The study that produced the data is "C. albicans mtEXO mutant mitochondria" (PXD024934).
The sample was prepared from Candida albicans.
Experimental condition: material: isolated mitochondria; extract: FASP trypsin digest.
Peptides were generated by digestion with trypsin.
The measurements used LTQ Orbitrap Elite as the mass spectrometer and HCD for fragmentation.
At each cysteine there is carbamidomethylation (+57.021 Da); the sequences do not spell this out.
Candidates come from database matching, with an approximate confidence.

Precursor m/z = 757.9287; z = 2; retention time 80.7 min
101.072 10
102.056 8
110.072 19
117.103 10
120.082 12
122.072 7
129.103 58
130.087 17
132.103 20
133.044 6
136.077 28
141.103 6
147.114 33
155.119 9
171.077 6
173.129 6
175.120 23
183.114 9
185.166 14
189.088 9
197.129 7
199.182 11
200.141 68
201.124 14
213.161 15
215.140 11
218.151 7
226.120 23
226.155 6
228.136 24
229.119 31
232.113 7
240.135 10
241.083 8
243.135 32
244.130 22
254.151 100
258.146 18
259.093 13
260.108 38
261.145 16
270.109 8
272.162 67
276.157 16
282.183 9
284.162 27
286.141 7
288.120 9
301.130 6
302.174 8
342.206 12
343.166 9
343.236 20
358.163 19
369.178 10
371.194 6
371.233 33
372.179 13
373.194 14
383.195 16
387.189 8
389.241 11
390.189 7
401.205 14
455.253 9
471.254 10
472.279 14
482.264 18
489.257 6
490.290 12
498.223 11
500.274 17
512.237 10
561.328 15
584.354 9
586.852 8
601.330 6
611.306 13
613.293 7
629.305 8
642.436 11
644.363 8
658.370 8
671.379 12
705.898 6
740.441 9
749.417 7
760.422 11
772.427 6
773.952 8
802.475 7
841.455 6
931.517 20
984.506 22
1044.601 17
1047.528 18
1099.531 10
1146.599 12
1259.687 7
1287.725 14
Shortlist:
- NIDKLEQIATLEK: high
Modified residues: none
Molecular formula: C66H115N17O23
Calculated mass: 1513.8352 Da
Precursor error: +5.1 ppm
From protein: Eukaryotic translation initiation factor 3 subunit C (NIP1, Q5AML1)
Location: 266-278
Measured neutral mass: 1513.843 Da
Stretches of unproven order: N1-I2, Q7-I8
Marked peaks: {"200.141": "a2", "129.103": "y1-H2O", "147.114": "y1", "371.233": "y3-H2O", "228.136": "b2", "931.517": "y8", "258.146": "y2-H2O", "130.087": "y1-NH3", "1044.601": "y9", "276.157": "y2", "561.328": "y5", "1287.725": "y11", "472.279": "y4-H2O", "490.290": "y4", "389.241": "y3", "101.072": "imm(Q)", "343.166": "b3", "586.852": "y10++", "644.363": "y11++", "102.056": "imm(E)", "802.475": "y7", "749.417": "precursor-NH3++", "371.194": "internal LEQ"}